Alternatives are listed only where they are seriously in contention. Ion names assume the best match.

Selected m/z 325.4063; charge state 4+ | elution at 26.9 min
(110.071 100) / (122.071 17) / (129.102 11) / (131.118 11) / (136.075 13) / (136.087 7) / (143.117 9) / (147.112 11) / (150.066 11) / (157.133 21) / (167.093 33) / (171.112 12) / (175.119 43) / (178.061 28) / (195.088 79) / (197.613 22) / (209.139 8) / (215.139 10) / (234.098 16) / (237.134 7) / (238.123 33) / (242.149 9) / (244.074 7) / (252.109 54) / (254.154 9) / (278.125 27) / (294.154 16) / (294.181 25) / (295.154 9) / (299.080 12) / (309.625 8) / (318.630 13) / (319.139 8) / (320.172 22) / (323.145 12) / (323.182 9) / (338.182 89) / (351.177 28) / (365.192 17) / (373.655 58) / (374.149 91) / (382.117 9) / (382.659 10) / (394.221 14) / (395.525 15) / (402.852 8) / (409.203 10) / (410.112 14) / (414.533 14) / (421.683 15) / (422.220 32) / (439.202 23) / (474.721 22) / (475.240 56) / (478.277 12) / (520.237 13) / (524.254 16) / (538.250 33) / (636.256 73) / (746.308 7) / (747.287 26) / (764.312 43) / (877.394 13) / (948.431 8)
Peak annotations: 110.071 is imm(H), 136.075 is imm(Y), 143.117 is int(VA-CO), 167.093 is int(GH-CO), 171.112 is int(VA), 175.119 is y_1, 195.088 is int(GH), 209.139 is int(HV-CO), 234.098 is b_3-H2O, 237.134 is int(HV), 238.123 is y_3²⁺, 252.109 is b_3, 294.154 is int(GHV), 309.625 is y_4-NH3²⁺, 320.172 is y_2-H2O, 323.182 is a_4, 338.182 is y_2, 351.177 is b_4, 365.192 is int(GHVA), 374.149 is y_5-NH3²⁺, 382.659 is y_5²⁺, 395.525 is y_9³⁺, 414.533 is y_10³⁺, 439.202 is y_6²⁺, 474.721 is y_7²⁺, 475.240 is y_3, 524.254 is y_8²⁺, 747.287 is y_5-NH3, 764.312 is y_5, 877.394 is y_6, 948.431 is y_7
Top hit: GGHVALQ[Deamidated]C[Carbamidomethyl]HYR
Probability: 0.99
Modifications: deamidation on Q7 and carbamidomethylation on C8
Calculated mass: 1297.5986 Da
Matched intensity: 62%
Cleavages seen: 9 of 10
Taxon: Homo sapiens
Precursor neutral mass: 1297.596 Da
Residues whose order the peaks leave open: Q7-C8

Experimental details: Sampled organism(s): Homo sapiens. enzyme=trypsin. MS2 fragmentation method: HCD.